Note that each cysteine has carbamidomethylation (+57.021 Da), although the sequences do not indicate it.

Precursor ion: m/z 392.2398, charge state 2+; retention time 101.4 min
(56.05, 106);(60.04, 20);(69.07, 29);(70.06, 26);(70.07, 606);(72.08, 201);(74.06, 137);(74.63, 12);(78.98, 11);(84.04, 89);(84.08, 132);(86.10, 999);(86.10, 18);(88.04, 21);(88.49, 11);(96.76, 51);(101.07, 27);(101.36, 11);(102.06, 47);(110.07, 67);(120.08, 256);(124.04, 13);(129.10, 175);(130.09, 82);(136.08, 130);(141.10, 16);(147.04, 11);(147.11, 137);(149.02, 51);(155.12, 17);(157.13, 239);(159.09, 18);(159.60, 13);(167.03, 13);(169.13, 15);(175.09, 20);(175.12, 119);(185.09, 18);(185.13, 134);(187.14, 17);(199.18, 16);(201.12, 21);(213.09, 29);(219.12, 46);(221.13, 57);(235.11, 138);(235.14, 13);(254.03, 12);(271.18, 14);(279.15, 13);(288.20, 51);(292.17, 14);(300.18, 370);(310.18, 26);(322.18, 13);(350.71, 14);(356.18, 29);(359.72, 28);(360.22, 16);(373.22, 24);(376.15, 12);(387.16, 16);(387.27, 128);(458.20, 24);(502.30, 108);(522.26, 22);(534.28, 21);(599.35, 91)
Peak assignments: 175.12 [y1], 288.20 [y2], 387.27 [y3], 502.30 [y4], 599.35 [y5], 300.18 [y5^2], 185.13 [b2], 271.18 [y2-NH3], 157.13 [a2], 185.09 [int PD-CO], 213.09 [int PD], 70.07 [Imm-P], 72.08 [Imm-V], 86.10 [Imm-L/I], 88.04 [Imm-D]
Candidate: IAPDVLR
Match probability: 0.98
Other contenders: none in contention
Modifications: none; Calculated mass: 782.4650 Da; Intensity explained: 57%; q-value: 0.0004

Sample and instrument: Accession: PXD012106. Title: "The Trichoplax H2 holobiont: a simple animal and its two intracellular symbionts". The sample was prepared from Trichoplax sp. H2. Sample conditions: material: whole animals. Cleavage enzyme: trypsin. Instrument and fragmentation method: Q Exactive, HCD.